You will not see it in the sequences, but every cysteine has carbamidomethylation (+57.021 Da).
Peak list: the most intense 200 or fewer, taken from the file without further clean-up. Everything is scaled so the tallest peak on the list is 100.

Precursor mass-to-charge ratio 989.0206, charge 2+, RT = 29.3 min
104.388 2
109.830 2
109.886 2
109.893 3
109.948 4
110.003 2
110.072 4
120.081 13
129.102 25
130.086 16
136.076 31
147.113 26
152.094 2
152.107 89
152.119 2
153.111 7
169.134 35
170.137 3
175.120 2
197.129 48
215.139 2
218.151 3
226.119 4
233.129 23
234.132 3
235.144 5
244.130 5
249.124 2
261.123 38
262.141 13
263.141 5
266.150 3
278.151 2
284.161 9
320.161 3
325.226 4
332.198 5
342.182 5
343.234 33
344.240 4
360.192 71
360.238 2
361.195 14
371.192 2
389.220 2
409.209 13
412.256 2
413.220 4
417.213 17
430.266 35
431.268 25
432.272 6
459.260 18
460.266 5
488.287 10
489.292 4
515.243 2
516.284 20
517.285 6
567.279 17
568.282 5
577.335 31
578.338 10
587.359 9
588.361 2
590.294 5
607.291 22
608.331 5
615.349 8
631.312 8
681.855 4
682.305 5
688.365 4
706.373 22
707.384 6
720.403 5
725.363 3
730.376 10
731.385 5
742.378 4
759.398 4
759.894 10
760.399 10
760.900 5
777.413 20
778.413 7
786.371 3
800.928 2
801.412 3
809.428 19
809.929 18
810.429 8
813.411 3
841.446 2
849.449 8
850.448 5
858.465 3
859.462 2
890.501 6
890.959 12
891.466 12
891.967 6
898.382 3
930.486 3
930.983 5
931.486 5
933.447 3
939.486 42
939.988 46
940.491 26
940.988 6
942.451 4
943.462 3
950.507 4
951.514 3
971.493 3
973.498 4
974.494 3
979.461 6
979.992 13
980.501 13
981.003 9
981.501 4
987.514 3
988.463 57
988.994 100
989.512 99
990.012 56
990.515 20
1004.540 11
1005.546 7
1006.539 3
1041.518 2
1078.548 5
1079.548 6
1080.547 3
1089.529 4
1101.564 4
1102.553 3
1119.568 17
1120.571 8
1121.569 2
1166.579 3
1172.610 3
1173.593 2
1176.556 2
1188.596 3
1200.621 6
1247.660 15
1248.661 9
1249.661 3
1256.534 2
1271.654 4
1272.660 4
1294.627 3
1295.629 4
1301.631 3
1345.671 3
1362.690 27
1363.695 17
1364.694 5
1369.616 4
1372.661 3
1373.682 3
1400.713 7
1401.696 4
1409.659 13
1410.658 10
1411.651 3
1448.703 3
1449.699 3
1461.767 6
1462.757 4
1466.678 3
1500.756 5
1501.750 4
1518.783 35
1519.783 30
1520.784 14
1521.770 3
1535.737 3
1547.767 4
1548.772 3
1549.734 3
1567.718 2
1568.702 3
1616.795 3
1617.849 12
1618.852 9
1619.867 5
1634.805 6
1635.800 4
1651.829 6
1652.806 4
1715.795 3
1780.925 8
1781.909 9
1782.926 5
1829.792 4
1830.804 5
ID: VPYVGVDKDNLAEFSK(+68.03)K, probability 99%
Theoretical neutral mass: 1976.0255 Da | Explained intensity: 61% | Bond coverage: 16 of 16 | Source protein: D-galactose/methyl-galactoside binding periplasmic protein MglB (mglB, P0AEE5) | Location: 316-332 | Species: Escherichia coli | Measured neutral mass: 1976.027 Da
Fragment matches:
  147.113 y1
  343.234 y2
  430.266 y3
  577.335 y4
  706.373 y5
  777.413 y6
  890.501 y7
  1004.540 y8
  1119.568 y9
  1247.660 y10
  1362.690 y11
  681.855 y11(2+)
  1461.767 y12
  1518.783 y13
  759.894 y13(2+)
  1617.849 y14
  809.428 y14(2+)
  1780.925 y15
  890.959 y15(2+)
  939.486 y16(2+)
  197.129 b2
  360.192 b3
  459.260 b4
  516.284 b5
  615.349 b6
  730.376 b7
  858.465 b8
  973.498 b9
  1200.621 b11
  1271.654 b12
  1400.713 b13
  1547.767 b14
  1634.805 b15
  129.102 y1-18
  130.086 y1-17
  325.226 y2-18
  412.256 y3-18
  688.365 y5-18
  759.398 y6-18
  1101.564 y9-18
  1345.671 y11-17
  1500.756 y13-18
  930.486 y16-18(2+)
  342.182 b3-18
  841.446 b8-17
  1616.795 b15-18
  169.134 a2
  332.198 a3
  431.268 a4
  488.287 a5
  587.359 a6
  1519.783 a14
  233.129 internal PY-28
  235.144 internal YV-28
  244.130 internal DK
  261.123 internal PY
  263.141 internal YV
  266.150 internal SK(+68.03)-18
  284.161 internal SK(+68.03)
  320.161 internal YVG
  371.192 internal VGVD
  417.213 internal PYVG
  631.312 internal PYVGVD
  120.081 imm F
  136.076 imm Y
  170.137 a2 M+1
  234.132 internal PY-28 M+1
  344.240 y2 M+1
  361.195 b3 M+1
  432.272 a4 M+1
  460.266 b4 M+1
  489.292 a5 M+1
  517.285 b5 M+1
  578.338 y4 M+1
  588.361 a6 M+1
  731.385 b7 M+1
  760.399 y13(2+) M+1
  760.900 y13(2+) M+2
  778.413 y6 M+1
  809.929 y14(2+) M+1
  810.429 y14(2+) M+2
  859.462 b8 M+1
  891.466 y15(2+) M+1
  891.967 y15(2+) M+2
  930.983 y16-18(2+) M+1
  931.486 y16-18(2+) M+2
  939.988 y16(2+) M+1
  940.491 y16(2+) M+2
  940.988 y16(2+) M+3
  974.494 b9 M+1
  1005.546 y8 M+1
  1120.571 y9 M+1
  1121.569 y9 M+2
  1248.661 y10 M+1
  1249.661 y10 M+2
  1272.660 b12 M+1
  1363.695 y11 M+1
  1364.694 y11 M+2
  1501.750 y13-18 M+1
  1520.784 a14 M+1
  1548.772 b14 M+1
  1618.852 y14 M+1
  1619.867 y14 M+2
  1635.800 b15 M+1

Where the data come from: This sample is of Escherichia coli origin. The protease used was trypsin. Instrument and fragmentation method: Q Exactive, HCD.